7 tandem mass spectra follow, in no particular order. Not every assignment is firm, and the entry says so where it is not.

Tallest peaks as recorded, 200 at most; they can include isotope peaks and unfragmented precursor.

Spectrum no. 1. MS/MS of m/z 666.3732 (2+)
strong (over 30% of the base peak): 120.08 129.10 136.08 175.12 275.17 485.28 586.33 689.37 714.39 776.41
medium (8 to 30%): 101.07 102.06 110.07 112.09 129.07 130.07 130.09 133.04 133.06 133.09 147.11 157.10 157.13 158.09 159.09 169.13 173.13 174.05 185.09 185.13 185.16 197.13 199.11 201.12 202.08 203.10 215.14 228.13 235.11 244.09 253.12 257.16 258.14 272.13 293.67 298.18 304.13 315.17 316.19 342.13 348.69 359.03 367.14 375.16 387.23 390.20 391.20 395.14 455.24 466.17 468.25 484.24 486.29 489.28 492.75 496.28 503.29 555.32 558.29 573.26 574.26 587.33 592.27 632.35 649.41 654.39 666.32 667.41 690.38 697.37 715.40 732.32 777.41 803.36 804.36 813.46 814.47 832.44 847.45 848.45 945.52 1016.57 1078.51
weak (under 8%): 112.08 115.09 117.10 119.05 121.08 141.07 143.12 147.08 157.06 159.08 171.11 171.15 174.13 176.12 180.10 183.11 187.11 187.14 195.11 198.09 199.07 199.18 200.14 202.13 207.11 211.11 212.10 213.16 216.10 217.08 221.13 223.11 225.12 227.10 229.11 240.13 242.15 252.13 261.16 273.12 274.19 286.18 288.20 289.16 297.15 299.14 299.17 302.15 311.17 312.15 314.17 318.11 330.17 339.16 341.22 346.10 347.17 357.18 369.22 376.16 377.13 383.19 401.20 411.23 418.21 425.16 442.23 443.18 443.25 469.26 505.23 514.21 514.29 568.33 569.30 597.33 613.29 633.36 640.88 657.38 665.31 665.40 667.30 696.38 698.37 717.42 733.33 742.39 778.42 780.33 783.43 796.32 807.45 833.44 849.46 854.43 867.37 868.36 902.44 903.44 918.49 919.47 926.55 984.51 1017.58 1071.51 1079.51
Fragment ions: 147.11 y1+ +K, 275.17 y2+ +Q, 390.20 y3+ +N(deam), 503.29 y4+ +L, 717.42 y6+ +TI, 832.44 y7+ +D, 945.52 y8+ +I, 1016.57 y9+ +A, 203.10 b2+ +TT, 316.19 b3+ +I, 387.23 b4+ +A, 129.10 y1-H2O+, 130.09 y1-NH3+, 257.16 y2-H2O+, 258.14 y2-NH3+, 185.09 b2-H2O+, 298.18 b3-H2O+, 369.22 b4-H2O+, 597.33 b6-H2O+, 101.07 imm. Q, 391.20 y3+ iso1, 833.44 y7+ iso1, 1017.58 y9+ iso1
Ranked matches:
1. TTIAIDTILN(deam)QK, high, 99%
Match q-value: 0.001 | Measured neutral mass: 1330.732 Da | Residues the ladder does not order: T7-I8

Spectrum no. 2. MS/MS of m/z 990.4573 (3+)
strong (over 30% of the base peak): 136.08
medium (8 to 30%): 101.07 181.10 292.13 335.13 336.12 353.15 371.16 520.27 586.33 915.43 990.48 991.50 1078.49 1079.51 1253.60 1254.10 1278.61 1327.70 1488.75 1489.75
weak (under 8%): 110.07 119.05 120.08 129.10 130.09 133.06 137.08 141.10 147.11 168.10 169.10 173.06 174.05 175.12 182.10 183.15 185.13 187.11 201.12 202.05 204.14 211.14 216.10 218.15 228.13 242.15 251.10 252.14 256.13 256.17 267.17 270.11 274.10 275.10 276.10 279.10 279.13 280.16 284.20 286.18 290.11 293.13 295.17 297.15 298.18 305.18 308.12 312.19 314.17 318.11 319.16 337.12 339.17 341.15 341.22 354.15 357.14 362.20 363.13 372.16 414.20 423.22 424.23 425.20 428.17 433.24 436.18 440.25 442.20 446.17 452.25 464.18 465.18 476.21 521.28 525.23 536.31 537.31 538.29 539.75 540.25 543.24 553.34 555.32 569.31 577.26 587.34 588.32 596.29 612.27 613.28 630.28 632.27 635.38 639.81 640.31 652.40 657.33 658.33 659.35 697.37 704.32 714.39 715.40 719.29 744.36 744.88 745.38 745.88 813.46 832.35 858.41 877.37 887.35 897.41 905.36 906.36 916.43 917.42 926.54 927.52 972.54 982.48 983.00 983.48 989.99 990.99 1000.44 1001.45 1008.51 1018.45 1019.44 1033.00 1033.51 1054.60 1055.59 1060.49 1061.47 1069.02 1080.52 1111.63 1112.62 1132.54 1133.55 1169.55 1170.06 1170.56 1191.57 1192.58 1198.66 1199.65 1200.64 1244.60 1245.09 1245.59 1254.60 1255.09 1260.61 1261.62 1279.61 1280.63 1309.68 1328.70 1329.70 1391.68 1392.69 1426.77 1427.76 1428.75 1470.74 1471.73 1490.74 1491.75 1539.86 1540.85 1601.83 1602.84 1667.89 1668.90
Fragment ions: 147.11 y1+ +K, 218.15 y2+ +A, 305.18 y3+ +S, 362.20 y4+ +G, 433.24 y5+ +A, 520.27 y6+ +S, 657.33 y7+ +H, 744.36 y8+ +S, 858.41 y9+ +N, 915.43 y10+ +G, 1078.49 y11+ +Y, 539.75 y11++, 1191.57 y12+ +L, 596.29 y12++, 1278.61 y13+ +S, 639.81 y13++, 1391.68 y14+ +L, 1488.75 y15+ +P, 744.88 y15++, 1601.83 y16+ +L, 982.48 y19++ +SGW(diox), 1033.00 y20++ +T, 1169.55 y23++ +SDA, 1253.60 y25++ +PA, 173.06 b2+ +GD, 336.12 b3+ +Y, 464.18 b4+ +Q, 632.27 b6+ +PA, 719.29 b7+ +S, 905.36 b9+ +DA, 129.10 y1-H2O+, 130.09 y1-NH3+, 201.12 y2-NH3+, 640.31 y7-NH3+, 897.41 y10-H2O+, 1060.49 y11-H2O+, 1061.47 y11-NH3+, 1260.61 y13-H2O+, 1470.74 y15-H2O+, 1244.60 y25-H2O++, 1245.09 y25-NH3++, 318.11 b3-H2O+, 446.17 b4-H2O+, 887.35 b9-H2O+, 308.12 a3+, 436.18 a4+, 877.37 a9+, 141.10 internal PA-CO, 169.10 internal PA, 183.15 internal LP-CO, 211.14 internal LP, 216.10 internal SAG, 251.10 internal DY-CO, 256.13 internal PAS, 274.10 internal ASD, 276.10 internal GW(diox), 279.10 internal DY, 280.16 internal PLS-H2O, 292.13 internal YQ, 297.15 internal QPA, 298.18 internal PLS, 335.13 internal YGN, 363.13 internal SGW(diox), 371.16 internal PASD, 442.20 internal PASDA, 476.21 internal SGW(diox)L, 543.24 internal PASDAT, 101.07 imm. Q, 110.07 imm. H, 136.08 imm. Y, 137.08 imm. Y iso1, 293.13 internal YQ iso1, 337.12 b3+ iso1, 372.16 internal PASD iso1, 465.18 b4+ iso1, 521.28 y6+ iso1, 540.25 y11++ iso1, 658.33 y7+ iso1, 745.38 y15++ iso1, 745.88 y15++ iso2, 906.36 b9+ iso1, 916.43 y10+ iso1, 1033.51 y20++ iso1, 1170.06 y23++ iso1, 1170.56 y23++ iso2, 1192.58 y12+ iso1, 1245.59 y25-NH3++ iso1, 1254.10 y25++ iso1, 1254.60 y25++ iso2, 1255.09 y25++ iso3, 1261.62 y13-H2O+ iso1, 1279.61 y13+ iso1, 1392.69 y14+ iso1, 1471.73 y15-H2O+ iso1, 1489.75 y15+ iso1, 1490.74 y15+ iso2, 1491.75 y15+ iso3, 1602.84 y16+ iso1
Ranked matches:
1. GDYQPASDATSGW(diox)LPLSLYGNSHSAGSAK, fairly high, 85%
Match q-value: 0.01 | Measured neutral mass: 2968.350 Da | Residues the ladder does not order: G1-D2, P5-A6, D8-A9, S11-W13

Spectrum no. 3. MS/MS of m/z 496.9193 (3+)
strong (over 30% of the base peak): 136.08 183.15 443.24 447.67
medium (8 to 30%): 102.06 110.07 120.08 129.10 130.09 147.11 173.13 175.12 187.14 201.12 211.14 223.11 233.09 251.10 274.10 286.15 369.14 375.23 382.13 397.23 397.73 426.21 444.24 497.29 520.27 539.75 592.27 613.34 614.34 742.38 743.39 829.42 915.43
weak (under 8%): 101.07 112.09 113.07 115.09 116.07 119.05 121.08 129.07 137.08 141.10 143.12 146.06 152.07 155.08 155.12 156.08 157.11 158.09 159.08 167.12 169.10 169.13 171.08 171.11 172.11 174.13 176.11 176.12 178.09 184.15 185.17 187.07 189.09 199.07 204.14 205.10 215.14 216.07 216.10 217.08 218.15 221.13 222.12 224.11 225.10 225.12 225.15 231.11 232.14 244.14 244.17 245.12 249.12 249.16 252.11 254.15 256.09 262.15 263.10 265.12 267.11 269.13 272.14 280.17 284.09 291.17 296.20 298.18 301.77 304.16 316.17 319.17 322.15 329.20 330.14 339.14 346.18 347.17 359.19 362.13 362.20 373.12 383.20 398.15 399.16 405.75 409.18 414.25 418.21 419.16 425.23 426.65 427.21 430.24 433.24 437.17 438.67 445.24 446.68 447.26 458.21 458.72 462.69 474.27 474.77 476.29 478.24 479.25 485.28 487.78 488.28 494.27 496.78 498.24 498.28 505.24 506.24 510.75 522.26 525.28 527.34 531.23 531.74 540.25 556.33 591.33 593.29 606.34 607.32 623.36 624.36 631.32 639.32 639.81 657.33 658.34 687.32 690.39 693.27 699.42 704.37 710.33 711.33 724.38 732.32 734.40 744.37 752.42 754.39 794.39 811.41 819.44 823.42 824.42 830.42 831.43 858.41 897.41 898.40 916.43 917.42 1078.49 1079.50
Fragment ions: 147.11 y1+ +K, 218.15 y2+ +A, 362.20 y4+ +GS, 433.24 y5+ +A, 520.27 y6+ +S, 657.33 y7+ +H, 744.37 y8+ +S, 858.41 y9+ +N, 915.43 y10+ +G, 458.21 y10++, 1078.49 y11+ +Y, 539.75 y11++, 639.81 y13++ +SL, 211.14 b2+ +PL, 298.18 b3+ +S, 129.10 y1-H2O+, 130.09 y1-NH3+, 201.12 y2-NH3+, 639.32 y7-H2O+, 897.41 y10-H2O+, 898.40 y10-NH3+, 531.23 y11-NH3++, 280.17 b3-H2O+, 613.34 b6-H2O+, 183.15 a2+, 216.10 internal SAG, 339.14 internal NSH, 110.07 imm. H, 136.08 imm. Y, 137.08 imm. Y iso1, 184.15 a2+ iso1, 458.72 y10++ iso1, 540.25 y11++ iso1, 614.34 b6-H2O+ iso1, 658.34 y7+ iso1, 916.43 y10+ iso1, 1079.50 y11+ iso1
Ranked matches:
1. PLSLYGNSHSAGSAK, high, 99%
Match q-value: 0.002 | Measured neutral mass: 1487.736 Da | Peptide ends: one end was not made by the enzyme | Residues the ladder does not order: P1-L2, G12-S13

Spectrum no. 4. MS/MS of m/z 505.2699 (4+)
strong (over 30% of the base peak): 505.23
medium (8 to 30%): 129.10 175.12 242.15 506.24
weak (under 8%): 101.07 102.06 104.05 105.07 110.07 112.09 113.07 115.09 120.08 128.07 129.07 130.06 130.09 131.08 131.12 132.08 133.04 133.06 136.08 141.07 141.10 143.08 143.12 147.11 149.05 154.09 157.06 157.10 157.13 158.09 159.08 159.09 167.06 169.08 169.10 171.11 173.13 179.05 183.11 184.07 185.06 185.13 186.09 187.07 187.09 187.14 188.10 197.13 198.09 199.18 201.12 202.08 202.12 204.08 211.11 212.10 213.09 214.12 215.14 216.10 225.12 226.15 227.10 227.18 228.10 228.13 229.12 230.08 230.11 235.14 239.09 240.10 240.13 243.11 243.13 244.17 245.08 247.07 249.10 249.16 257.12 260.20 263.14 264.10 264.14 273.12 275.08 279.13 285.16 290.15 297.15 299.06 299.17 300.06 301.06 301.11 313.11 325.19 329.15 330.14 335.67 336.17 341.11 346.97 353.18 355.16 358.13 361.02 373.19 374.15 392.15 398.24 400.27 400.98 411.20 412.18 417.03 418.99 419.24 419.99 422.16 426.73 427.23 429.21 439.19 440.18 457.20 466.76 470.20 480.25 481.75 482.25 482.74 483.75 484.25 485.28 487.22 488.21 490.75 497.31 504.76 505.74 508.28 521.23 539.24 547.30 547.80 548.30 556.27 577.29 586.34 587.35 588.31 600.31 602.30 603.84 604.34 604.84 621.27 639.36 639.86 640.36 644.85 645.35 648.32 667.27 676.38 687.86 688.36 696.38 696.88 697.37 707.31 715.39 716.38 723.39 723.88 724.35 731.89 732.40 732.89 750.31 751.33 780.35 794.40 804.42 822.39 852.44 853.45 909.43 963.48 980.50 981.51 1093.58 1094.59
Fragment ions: 147.11 y1+ +K, 244.17 y2+ +P, 400.27 y3+ +R, 586.34 y4+ +W, 715.39 y5+ +E, 852.44 y6+ +H, 426.73 y6++, 980.50 y7+ +Q, 490.75 y7++, 1093.58 y8+ +I, 547.30 y8++, 603.84 y9++ +L, 639.36 y10++ +A, 696.38 y11++ +N, 731.89 y12++ +A, 329.15 b3+ +VN(deam)N, 457.20 b5+ +AG, 556.27 b6+ +V, 129.10 y1-H2O+, 130.09 y1-NH3+, 226.15 y2-H2O+, 697.37 y5-H2O+, 963.48 y7-NH3+, 481.75 y7-H2O++, 482.25 y7-NH3++, 687.86 y11-NH3++, 723.39 y12-NH3++, 439.19 b5-H2O+, 440.18 b5-NH3+, 539.24 b6-NH3+, 429.21 a5+, 228.13 internal AGV, 243.11 internal NAG, 257.12 internal ANA, 285.16 internal VAN, 299.17 internal NAL, 301.11 internal N(deam)NA, 358.13 internal N(deam)NAG, 101.07 imm. Q, 102.06 imm. E, 110.07 imm. H, 112.09 imm. R-NH3, 159.09 imm. W, 427.23 y6++ iso1, 482.74 y7-NH3++ iso1, 547.80 y8++ iso1, 548.30 y8++ iso2, 604.34 y9++ iso1, 604.84 y9++ iso2, 639.86 y10++ iso1, 640.36 y10++ iso2, 696.88 y11++ iso1, 853.45 y6+ iso1, 981.51 y7+ iso1, 1094.59 y8+ iso1
Ranked matches:
1. VN(deam)NAGVANALIQHEWRPK, medium, 70%
2. VNN(deam)AGVANALIQHEWRPK, very low, 25%
Localization is not certain.
Measured neutral mass: 2017.050 Da

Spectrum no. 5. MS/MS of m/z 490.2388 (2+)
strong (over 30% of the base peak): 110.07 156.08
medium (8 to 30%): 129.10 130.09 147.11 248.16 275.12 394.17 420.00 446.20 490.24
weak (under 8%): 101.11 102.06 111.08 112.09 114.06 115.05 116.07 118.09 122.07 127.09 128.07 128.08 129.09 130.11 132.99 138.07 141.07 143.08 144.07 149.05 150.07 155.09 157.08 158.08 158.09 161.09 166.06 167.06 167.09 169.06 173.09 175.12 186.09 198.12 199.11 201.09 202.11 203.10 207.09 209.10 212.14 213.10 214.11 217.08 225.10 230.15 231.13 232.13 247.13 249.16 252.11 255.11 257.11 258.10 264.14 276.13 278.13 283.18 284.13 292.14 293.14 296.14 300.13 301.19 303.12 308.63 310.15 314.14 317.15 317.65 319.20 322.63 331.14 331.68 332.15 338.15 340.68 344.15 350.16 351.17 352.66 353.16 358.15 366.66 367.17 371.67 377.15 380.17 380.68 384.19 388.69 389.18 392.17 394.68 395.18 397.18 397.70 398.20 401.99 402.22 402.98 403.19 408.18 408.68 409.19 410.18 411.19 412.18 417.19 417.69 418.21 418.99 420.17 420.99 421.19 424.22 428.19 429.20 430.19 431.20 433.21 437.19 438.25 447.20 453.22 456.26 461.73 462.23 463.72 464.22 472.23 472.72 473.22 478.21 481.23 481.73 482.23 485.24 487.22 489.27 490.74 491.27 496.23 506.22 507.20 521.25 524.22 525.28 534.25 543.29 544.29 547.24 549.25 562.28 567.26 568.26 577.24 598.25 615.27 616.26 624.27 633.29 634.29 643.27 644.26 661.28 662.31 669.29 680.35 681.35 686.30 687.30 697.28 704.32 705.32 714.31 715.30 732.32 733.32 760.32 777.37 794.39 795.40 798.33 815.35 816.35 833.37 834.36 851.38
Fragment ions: 147.11 y1+ +K, 248.16 y2+ +T, 319.20 y3+ +A, 456.26 y4+ +H, 543.29 y5+ +S, 680.35 y6+ +H, 340.68 y6++, 794.39 y7+ +N, 397.70 y7++, 461.73 y9++ +GA, 115.05 b2+ +GG, 186.09 b3+ +A, 300.13 b4+ +N, 437.19 b5+ +H, 524.22 b6+ +S, 661.28 b7+ +H, 331.14 b7++, 732.32 b8+ +A, 366.66 b8++, 833.37 b9+ +T, 417.19 b9++, 129.10 y1-H2O+, 130.09 y1-NH3+, 230.15 y2-H2O+, 301.19 y3-H2O+, 438.25 y4-H2O+, 525.28 y5-H2O+, 331.68 y6-H2O++, 388.69 y7-H2O++, 389.18 y7-NH3++, 424.22 y8-H2O++, 453.22 y9-NH3++, 420.17 b5-NH3+, 506.22 b6-H2O+, 507.20 b6-NH3+, 643.27 b7-H2O+, 644.26 b7-NH3+, 322.63 b7-NH3++, 714.31 b8-H2O+, 715.30 b8-NH3+, 358.15 b8-NH3++, 815.35 b9-H2O+, 408.18 b9-H2O++, 158.09 a3+, 409.19 a5+, 496.23 a6+, 633.29 a7+, 704.32 a8+, 481.23 parent-H2O++, 481.73 parent-NH3++, 490.24 parent++, 173.09 internal AT, 207.09 internal HS-H2O, 209.10 internal HA, 225.10 internal HS, 252.11 internal NH, 278.13 internal SHA-H2O, 292.14 internal HAT-H2O, 296.14 internal SHA, 310.15 internal HAT, 397.18 internal SHAT, 101.11 imm. K, 110.07 imm. H, 111.08 imm. H iso1, 130.11 y1-H2O+ iso1, 249.16 y2+ iso1, 367.17 b8++ iso1, 417.69 b9++ iso1, 462.23 y9++ iso1, 482.23 parent-NH3++ iso1, 490.74 parent++ iso1, 544.29 y5+ iso1, 634.29 a7+ iso1, 681.35 y6+ iso1, 705.32 a8+ iso1, 733.32 b8+ iso1, 795.40 y7+ iso1, 816.35 b9-H2O+ iso1
Ranked matches:
1. GGANHSHATK, high, 99%
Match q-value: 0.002 | Measured neutral mass: 978.463 Da | Peptide ends: one end was not made by the enzyme | Residues the ladder does not order: none

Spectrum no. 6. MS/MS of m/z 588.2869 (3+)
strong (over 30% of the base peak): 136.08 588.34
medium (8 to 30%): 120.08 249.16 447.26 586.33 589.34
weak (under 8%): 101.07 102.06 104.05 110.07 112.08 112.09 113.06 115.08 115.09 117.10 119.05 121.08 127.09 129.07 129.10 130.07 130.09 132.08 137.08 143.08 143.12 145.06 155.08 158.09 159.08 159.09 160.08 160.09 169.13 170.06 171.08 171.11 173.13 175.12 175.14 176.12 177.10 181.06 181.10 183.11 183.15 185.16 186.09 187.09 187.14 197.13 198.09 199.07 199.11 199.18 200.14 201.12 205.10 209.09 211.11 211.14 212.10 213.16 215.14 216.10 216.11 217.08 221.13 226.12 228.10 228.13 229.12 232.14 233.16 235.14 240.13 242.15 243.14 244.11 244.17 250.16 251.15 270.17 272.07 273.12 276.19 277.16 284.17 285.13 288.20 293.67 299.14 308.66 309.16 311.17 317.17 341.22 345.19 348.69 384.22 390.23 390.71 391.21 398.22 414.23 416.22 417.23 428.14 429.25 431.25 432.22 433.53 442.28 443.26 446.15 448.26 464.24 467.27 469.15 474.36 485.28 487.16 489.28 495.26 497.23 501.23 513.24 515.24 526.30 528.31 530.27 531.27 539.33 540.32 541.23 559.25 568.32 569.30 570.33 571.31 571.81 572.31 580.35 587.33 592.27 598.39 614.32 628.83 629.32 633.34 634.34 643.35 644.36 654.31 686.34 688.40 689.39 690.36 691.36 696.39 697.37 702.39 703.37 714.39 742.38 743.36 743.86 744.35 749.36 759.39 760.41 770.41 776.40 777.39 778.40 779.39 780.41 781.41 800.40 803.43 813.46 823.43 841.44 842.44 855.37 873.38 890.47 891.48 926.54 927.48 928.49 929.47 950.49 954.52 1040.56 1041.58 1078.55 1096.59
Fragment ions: 175.12 y1+ +R, 232.14 y2+ +G, 416.22 y4+ +PS, 530.27 y5+ +N, 643.35 y6+ +L, 780.41 y7+ +H, 390.71 y7++, 927.48 y8+ +F, 464.24 y8++, 1040.56 y9+ +I, 571.31 y10++ +T, 628.83 y11++ +N(deam), 686.34 y12++ +D, 743.86 y13++ +D, 800.40 y14++ +L, 277.16 b2+ +YL, 158.09 y1-NH3+, 398.22 y4-H2O+, 513.24 y5-NH3+, 249.16 a2+, 299.14 internal NPS, 110.07 imm. H, 112.09 imm. R-NH3, 120.08 imm. F, 136.08 imm. Y, 121.08 imm. F iso1, 137.08 imm. Y iso1, 176.12 y1+ iso1, 250.16 a2+ iso1, 391.21 y7++ iso1, 417.23 y4+ iso1, 531.27 y5+ iso1, 571.81 y10++ iso1, 572.31 y10++ iso2, 644.36 y6+ iso1, 781.41 y7+ iso1, 928.49 y8+ iso1
Ranked matches:
1. YLDDN(deam)TIFHLNPSGR, high, 98%
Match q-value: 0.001 | From protein: S-adenosylmethionine synthase 3 (METK3, Q9SJL8) | Residues: 223-237 | Measured neutral mass: 1761.839 Da | Residues the ladder does not order: P12-S13

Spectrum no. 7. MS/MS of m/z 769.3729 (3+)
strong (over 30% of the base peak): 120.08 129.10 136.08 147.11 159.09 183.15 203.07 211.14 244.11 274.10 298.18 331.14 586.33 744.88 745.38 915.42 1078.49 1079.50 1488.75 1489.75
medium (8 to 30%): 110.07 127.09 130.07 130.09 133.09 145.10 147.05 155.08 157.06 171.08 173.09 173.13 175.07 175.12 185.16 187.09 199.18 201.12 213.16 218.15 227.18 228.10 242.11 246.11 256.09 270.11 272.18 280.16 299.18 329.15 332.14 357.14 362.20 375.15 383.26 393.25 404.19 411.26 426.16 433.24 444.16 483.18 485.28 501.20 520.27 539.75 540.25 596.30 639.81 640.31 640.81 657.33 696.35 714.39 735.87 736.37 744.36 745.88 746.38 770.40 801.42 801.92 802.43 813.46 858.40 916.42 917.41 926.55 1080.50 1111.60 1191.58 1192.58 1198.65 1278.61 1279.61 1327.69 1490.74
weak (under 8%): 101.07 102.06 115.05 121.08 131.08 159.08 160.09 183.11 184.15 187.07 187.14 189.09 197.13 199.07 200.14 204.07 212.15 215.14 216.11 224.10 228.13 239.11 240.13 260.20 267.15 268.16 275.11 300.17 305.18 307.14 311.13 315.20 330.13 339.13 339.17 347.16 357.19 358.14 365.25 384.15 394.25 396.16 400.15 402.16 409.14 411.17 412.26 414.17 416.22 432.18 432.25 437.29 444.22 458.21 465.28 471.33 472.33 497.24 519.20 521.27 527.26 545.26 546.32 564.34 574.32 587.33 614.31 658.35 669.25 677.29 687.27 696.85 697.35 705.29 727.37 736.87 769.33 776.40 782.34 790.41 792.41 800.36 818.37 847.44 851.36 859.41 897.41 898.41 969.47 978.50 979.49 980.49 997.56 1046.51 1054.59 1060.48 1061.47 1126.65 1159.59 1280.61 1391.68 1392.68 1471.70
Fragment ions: 147.11 y1+ +K, 218.15 y2+ +A, 305.18 y3+ +S, 362.20 y4+ +G, 433.24 y5+ +A, 520.27 y6+ +S, 657.33 y7+ +H, 744.36 y8+ +S, 858.40 y9+ +N, 1078.49 y11+ +YG, 539.75 y11++, 1191.58 y12+ +L, 596.30 y12++, 1278.61 y13+ +S, 639.81 y13++, 696.35 y14++ +L, 1488.75 y15+ +P, 744.88 y15++, 801.42 y16++ +L, 203.07 b2+ +SD, 274.10 b3+ +A, 375.15 b4+ +T, 519.20 b6+ +SG, 705.29 b7+ +W, 818.37 b8+ +L, 915.42 b9+ +P, 1391.68 b13+, 129.10 y1-H2O+, 130.09 y1-NH3+, 200.14 y2-H2O+, 201.12 y2-NH3+, 173.09 y4-NH3++, 1060.48 y11-H2O+, 1061.47 y11-NH3+, 1471.70 y15-NH3+, 735.87 y15-H2O++, 736.37 y15-NH3++, 792.41 y16-H2O++, 256.09 b3-H2O+, 357.14 b4-H2O+, 501.20 b6-H2O+, 687.27 b7-H2O+, 800.36 b8-H2O+, 897.41 b9-H2O+, 175.07 a2+, 246.11 a3+, 677.29 a7+, 131.08 internal SA-CO, 159.08 internal SA, 171.08 internal TS-H2O, 183.15 internal LP-CO, 187.07 internal DA, 189.09 internal TS, 211.14 internal LP, 216.11 internal GW-CO, 244.11 internal GW, 272.18 internal WL-CO, 280.16 internal PLS-H2O, 298.18 internal PLS, 300.17 internal WL, 331.14 internal SGW, 357.19 internal GWL, 396.16 internal GNSH, 411.26 internal LPLS, 432.18 internal TSGW, 444.22 internal SGWL, 574.32 internal PLSLY, 110.07 imm. H, 136.08 imm. Y, 159.09 imm. W, 160.09 imm. W iso1, 184.15 internal LP-CO iso1, 204.07 b2+ iso1, 212.15 internal LP iso1, 275.11 b3+ iso1, 332.14 internal SGW iso1, 358.14 b4-H2O+ iso1, 412.26 internal LPLS iso1, 521.27 y6+ iso1, 540.25 y11++ iso1, 640.31 y13++ iso1, 640.81 y13++ iso2, 736.87 y15-NH3++ iso1, 745.38 y15++ iso1, 745.88 y15++ iso2, 746.38 y15++ iso3, 801.92 y16++ iso1, 898.41 b9-H2O+ iso1, 916.42 b9+ iso1, 1079.50 y11+ iso1, 1080.50 y11+ iso2, 1192.58 y12+ iso1, 1279.61 y13+ iso1, 1280.61 y13+ iso2, 1392.68 b13+ iso1, 1489.75 y15+ iso1, 1490.74 y15+ iso2
Ranked matches:
1. SDATSGWLPLSLYGNSHSAGSAK, high, 99%
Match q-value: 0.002 | Measured neutral mass: 2305.097 Da | Peptide ends: one end was not made by the enzyme | Residues the ladder does not order: S1-D2, S5-G6

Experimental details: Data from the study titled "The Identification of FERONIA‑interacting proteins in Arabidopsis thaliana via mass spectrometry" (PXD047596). Material from Arabidopsis thaliana was analysed. Immunoprecipitated proteins on beads denatured in GdmCl, filter-aided trypsin digestion, C18 StageTip desalting; nanoLC C18 90 min gradient, Orbitrap data-dependent top-20 HCD MS/MS. Proteins were subjected to digestion with trypsin. The fragmentation method was HCD, and the measurements were made on Q Exactive HF-X.